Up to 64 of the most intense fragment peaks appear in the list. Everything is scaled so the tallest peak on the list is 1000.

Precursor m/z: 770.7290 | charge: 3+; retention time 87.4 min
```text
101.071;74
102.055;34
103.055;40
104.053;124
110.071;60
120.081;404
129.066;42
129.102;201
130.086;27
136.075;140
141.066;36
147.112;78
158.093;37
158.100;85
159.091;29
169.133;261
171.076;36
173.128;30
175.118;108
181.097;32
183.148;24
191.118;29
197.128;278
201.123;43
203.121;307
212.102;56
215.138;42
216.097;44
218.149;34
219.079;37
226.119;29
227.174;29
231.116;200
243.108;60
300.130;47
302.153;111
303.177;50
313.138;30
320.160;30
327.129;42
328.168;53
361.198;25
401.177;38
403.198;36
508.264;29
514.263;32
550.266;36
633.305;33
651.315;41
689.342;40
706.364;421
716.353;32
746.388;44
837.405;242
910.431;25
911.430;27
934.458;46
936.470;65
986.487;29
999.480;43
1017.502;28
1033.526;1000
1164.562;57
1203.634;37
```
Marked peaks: 101.07 imm Q, 104.05 imm M, 120.08 imm F, 158.09 y(1)-NH3, 159.09 imm W, 169.13 int PV-CO, 175.12 y(1), 197.13 int PV, 203.12 a(2), 215.14 int TI, 216.10 int TN, 231.12 b(2), 243.11 int NQ, 300.13 int NQG, 302.15 b(3), 320.16 int AFT, 328.17 int PVM, 361.20 y(2), 401.18 int TNQG, 508.26 y(3), 550.27 b(5), 633.31 b(6)-H2O, 651.32 b(6), 689.34 y(5)-NH3, 706.36 y(5), 746.39 b(7)-H2O, 837.41 y(6), 936.47 y(7), 1033.53 y(8), 1164.56 b(11), 1203.63 y(10)
Peptide matches:
1) MVAFTTITNQGLPVMPTFWR, firm, 99%
Modifications: none | Explained intensity: 74% | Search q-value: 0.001 | Stretches of unproven order: M1-V2, F4-T5, I7-Q10, P16-T17

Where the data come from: Sample organism: Mus musculus. The digestion used trypsin. Which instrument and fragmentation? Q Exactive HF and HCD.